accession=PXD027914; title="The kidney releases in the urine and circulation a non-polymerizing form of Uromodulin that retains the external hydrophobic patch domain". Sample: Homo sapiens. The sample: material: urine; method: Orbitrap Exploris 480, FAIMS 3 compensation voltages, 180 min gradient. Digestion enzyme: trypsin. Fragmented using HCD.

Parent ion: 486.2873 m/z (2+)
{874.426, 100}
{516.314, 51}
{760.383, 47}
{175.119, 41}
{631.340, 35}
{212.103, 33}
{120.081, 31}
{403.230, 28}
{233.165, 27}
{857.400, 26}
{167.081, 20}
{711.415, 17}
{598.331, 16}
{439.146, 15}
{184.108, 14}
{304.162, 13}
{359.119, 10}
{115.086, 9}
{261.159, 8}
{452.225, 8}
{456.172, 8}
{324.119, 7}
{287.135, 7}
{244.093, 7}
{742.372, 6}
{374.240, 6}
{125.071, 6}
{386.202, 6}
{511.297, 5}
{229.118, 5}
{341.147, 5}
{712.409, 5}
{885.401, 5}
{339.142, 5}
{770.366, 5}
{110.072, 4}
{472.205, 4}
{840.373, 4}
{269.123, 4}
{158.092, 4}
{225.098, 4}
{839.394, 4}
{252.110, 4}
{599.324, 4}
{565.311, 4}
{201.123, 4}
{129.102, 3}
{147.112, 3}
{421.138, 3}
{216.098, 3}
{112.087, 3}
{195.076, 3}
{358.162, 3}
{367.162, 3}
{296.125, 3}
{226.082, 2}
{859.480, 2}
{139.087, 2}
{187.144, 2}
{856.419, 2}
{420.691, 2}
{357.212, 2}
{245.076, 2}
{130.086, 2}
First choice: LFLSHNLK
How sure: 50%
Precursor neutral mass: 970.560 Da
Annotation: 110.072 [immonium H], 120.081 [immonium F], 129.102 [y1-H2O], 130.086 [y1-NH3], 147.112 [y1], 233.165 [a2], 261.159 [b2], 357.212 [y3-NH3], 374.240 [b3], 511.297 [y4], 598.331 [b5], 711.415 [y6]